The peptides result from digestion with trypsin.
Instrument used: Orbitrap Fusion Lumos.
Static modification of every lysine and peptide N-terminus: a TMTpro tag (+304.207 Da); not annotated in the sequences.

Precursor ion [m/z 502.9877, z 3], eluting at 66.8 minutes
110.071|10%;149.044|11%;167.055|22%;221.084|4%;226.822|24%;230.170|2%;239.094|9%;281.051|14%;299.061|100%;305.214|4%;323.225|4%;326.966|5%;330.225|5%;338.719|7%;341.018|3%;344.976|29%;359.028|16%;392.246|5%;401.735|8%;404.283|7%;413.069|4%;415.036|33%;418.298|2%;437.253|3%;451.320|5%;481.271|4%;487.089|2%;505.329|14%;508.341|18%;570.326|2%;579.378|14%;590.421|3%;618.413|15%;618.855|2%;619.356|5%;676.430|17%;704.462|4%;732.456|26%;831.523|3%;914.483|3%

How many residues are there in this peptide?
9 residues in total.

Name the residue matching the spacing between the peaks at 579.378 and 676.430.
The residue mass of proline (P) is 97.053, which matches the gap of 97.052.

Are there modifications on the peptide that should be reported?
No, there is none to report.

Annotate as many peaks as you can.
- 451.320: y1
- 508.341: y2
- 579.378: y3
- 676.430: y4
- 338.719: y4++
- 392.246: b1
- 505.329: b2
- 618.413: b3
- 732.456: b4
- 831.523: b5
- 590.421: a3
- 704.462: a4
- 305.214: whole tag

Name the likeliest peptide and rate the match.
SLLNVPAGK (secure)

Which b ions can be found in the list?
b1, b2, b3, b4 and b5.